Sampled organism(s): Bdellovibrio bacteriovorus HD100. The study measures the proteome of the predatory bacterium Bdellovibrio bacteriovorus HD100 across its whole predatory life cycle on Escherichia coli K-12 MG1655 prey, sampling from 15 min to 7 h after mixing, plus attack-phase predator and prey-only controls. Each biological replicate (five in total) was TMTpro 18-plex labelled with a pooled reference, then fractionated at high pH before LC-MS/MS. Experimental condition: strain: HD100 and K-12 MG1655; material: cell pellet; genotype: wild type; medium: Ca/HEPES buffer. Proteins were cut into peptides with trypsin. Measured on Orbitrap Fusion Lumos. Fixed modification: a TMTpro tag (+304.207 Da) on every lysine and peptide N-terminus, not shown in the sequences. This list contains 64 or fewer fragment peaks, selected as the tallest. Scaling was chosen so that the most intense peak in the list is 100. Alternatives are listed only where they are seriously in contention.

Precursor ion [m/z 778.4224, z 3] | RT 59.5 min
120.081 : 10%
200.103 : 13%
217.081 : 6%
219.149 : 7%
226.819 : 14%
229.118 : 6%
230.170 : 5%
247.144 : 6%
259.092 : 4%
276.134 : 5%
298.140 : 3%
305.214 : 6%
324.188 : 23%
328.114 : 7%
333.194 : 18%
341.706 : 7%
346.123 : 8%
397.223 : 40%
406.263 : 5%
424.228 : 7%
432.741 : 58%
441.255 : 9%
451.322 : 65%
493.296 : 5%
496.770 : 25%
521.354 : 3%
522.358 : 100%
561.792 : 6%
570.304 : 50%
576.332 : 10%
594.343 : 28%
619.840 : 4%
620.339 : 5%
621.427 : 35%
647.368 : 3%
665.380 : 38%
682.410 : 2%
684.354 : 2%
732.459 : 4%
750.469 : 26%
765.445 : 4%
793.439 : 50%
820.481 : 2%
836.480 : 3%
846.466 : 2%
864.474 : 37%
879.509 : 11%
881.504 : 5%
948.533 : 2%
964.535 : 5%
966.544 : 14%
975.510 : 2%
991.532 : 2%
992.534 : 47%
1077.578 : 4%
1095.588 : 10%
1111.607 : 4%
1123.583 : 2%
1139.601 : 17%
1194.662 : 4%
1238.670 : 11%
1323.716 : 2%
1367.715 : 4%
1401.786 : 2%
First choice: TSTAQAQFVESEEVAK, 99%
Modified residues: only the fixed ones | Molecular formula: C89[13C]14H167N21[15N]4O35 | Calculated mass: 2332.2408 Da | Mass error: +2.0 ppm | Share of listed intensity explained: 68% | Bond coverage: 15 of 15 | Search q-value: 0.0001 | Order not shown by the fragments: none
Fragment annotation:
immonium F	120.081
internal-AQ	200.103
internal-ES	217.081
internal-FV-CO	219.149
internal-VE	229.118
internal-FV	247.144
internal-EE	259.092
internal-QF	276.134
tag ion	305.214
internal-ESE-H2O	328.114
internal-ESE	346.123
b1	406.263
y1	451.322
b2	493.296
y2	522.358
b3-H2O	576.332
b3	594.343
y3	621.427
b4-H2O	647.368
b4	665.380
y4-H2O	732.459
y4	750.469
a5	765.445
b5	793.439
a6	836.480
b6-H2O	846.466
b6	864.474
y5	879.509
y6-H2O	948.533
a7	964.535
y6	966.544
b7-NH3	975.510
b7	992.534
y7-H2O	1077.578
y7	1095.588
a8	1111.607
b8	1139.601
y8	1194.662
b9	1238.670
y9-H2O	1323.716
b10	1367.715